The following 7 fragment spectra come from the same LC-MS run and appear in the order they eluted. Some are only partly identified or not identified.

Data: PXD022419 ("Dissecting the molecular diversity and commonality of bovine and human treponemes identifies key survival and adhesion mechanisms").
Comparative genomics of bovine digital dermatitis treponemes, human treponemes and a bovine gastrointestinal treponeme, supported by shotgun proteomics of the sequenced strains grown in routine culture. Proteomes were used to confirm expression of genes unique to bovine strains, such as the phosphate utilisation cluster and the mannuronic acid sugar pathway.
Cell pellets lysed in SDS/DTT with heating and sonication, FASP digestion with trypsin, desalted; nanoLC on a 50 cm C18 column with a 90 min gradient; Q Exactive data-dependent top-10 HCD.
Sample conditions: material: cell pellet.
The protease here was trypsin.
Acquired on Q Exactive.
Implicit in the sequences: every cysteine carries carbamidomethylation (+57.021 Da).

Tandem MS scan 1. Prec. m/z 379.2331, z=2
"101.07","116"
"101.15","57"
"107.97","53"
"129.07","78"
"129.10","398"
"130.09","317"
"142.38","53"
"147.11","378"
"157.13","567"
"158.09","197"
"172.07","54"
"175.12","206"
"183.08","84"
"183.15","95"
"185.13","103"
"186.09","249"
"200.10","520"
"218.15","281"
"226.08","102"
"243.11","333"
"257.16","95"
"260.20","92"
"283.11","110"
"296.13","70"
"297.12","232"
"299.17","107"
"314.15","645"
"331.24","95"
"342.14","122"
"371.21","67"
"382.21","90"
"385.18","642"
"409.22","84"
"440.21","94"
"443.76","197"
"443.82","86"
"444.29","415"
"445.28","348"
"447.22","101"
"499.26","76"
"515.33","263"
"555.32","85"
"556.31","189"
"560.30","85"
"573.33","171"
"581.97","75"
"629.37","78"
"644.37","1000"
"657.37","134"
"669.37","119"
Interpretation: IAQNAIK, good, 95%
Assignments: 147.11: y1 | 260.20: y2 | 331.24: y3 | 445.28: y4 | 573.33: y5 | 644.37: y6 | 185.13: b2 | 129.10: y1-H2O | 130.09: y1-NH3 | 556.31: y5-NH3 | 409.22: b4-H2O | 157.13: a2 | 299.17: int. NAI | 314.15: int. AQN | 385.18: int. AQNA | 101.07: immonium Q

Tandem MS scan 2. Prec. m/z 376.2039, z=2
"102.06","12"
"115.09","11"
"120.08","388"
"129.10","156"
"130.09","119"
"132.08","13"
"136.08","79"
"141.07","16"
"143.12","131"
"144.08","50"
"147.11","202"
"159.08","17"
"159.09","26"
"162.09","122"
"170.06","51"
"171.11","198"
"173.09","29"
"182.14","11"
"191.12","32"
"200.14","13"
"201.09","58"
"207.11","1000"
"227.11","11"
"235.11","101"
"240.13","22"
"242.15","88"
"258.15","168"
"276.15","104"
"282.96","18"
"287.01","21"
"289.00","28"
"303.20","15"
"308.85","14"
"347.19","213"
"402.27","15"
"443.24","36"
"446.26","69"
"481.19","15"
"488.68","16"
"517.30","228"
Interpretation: SFAVAEK, good, 85%; none of these, speculative, 15%
Assignments: 147.11: y1 | 276.15: y2 | 347.19: y3 | 446.26: y4 | 517.30: y5 | 235.11: b2 | 129.10: y1-H2O | 130.09: y1-NH3 | 258.15: y2-H2O | 207.11: a2 | 143.12: int. AV-CO | 171.11: int. AV | 173.09: int. AE-CO | 201.09: int. AE | 242.15: int. AVA | 102.06: immonium E | 120.08: immonium F

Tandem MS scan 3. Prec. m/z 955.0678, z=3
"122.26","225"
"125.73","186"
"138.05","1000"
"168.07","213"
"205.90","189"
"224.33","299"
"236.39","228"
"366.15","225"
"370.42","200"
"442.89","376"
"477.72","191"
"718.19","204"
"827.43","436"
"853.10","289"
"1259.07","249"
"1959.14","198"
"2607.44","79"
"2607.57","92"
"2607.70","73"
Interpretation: no peptide assigned

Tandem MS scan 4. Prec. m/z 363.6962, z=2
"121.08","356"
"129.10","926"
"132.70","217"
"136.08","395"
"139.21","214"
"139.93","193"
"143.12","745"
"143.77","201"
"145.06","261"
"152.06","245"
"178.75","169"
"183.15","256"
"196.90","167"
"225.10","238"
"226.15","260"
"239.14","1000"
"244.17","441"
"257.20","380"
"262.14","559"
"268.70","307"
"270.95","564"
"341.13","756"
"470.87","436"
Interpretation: no peptide assigned

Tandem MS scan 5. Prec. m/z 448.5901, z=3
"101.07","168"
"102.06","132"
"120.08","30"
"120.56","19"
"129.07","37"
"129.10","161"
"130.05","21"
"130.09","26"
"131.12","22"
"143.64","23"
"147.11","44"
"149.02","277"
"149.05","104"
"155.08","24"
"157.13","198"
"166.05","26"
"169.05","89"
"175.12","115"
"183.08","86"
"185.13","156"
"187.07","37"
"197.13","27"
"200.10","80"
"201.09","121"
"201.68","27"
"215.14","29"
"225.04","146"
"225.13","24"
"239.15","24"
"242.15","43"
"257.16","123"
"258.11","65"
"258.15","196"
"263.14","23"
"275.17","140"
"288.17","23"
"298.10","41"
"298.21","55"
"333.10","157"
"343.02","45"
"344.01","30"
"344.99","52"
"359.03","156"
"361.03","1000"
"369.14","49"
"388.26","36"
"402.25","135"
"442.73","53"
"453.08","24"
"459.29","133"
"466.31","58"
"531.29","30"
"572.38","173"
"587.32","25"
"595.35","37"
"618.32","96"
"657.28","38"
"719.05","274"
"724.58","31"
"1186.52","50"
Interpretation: KELEEKQALAGK, fair, 80%; none of these, speculative, 20%
Assignments: 147.11: y1 | 275.17: y3 | 388.26: y4 | 459.29: y5 | 258.15: b2 | 129.10: y1-H2O | 130.09: y1-NH3 | 257.16: y3-H2O | 101.07: immonium Q | 102.06: immonium E

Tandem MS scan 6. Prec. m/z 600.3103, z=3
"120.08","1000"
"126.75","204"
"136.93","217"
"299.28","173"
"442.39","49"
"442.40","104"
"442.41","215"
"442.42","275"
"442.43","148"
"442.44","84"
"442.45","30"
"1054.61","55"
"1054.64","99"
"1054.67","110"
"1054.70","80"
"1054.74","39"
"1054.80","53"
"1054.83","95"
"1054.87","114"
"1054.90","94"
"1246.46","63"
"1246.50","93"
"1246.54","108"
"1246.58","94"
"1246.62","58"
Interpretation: not identified

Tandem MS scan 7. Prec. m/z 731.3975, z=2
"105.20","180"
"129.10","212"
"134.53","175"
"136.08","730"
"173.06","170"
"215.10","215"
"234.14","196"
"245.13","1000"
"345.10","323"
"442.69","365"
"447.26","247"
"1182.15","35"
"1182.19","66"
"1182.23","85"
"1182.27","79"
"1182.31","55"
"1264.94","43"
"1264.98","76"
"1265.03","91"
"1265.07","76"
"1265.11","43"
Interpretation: no peptide assigned